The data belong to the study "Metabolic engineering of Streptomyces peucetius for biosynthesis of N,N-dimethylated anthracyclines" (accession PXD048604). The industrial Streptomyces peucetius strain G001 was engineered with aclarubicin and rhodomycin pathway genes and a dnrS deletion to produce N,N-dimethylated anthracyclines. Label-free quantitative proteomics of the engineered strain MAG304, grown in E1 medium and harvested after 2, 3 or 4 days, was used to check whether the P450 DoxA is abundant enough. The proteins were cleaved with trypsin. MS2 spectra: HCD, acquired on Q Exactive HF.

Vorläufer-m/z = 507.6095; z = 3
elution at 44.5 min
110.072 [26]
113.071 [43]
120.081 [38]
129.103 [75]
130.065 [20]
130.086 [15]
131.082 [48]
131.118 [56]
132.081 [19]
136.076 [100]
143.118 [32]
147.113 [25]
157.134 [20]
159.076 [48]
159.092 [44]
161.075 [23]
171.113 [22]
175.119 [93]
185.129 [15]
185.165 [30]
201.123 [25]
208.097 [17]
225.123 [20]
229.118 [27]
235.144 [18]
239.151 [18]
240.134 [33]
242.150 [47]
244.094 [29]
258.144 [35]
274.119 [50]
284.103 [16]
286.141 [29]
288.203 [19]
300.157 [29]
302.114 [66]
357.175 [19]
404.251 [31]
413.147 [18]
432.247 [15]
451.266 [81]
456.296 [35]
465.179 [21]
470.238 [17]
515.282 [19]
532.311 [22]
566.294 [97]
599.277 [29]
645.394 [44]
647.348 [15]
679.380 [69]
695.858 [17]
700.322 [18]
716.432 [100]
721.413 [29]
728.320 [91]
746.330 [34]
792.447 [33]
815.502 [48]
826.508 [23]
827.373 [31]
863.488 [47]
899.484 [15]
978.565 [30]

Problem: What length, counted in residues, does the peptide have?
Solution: It has 12 residues.

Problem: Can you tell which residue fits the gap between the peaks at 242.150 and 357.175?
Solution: The match is aspartate (D): gap 115.025, residue mass 115.027.

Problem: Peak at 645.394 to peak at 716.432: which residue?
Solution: The interval measures 71.038 and matches alanine (A), residue mass 71.037.

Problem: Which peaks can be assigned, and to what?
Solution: 147.113 = y1 +K, 404.251 = y3 +KE, 532.311 = y4 +Q, 645.394 = y5 +L, 716.432 = y6 +A, 815.502 = y7 +V, 978.565 = y8 +Y, 242.150 = b2 +LQ, 357.175 = b3 +D, 129.103 = y1-18, 130.086 = y1-17, 258.144 = y2-18, 515.282 = y4-17, 695.858 = y11-17^2, 225.123 = b2-17, 465.179 = DWY internal, 136.076 = imm Y, 159.092 = imm W

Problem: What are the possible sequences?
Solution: LQDWYVALQKEK
ID confidence: 99%
Probably mixed in: SAVADLVAAGAHPALR (3+, m/z 506.95): 159.076 = b2, 175.119 = y1, 288.203 = y2, 456.296 = y4, 721.413 = y7, 792.447 = y8, 863.488 = y9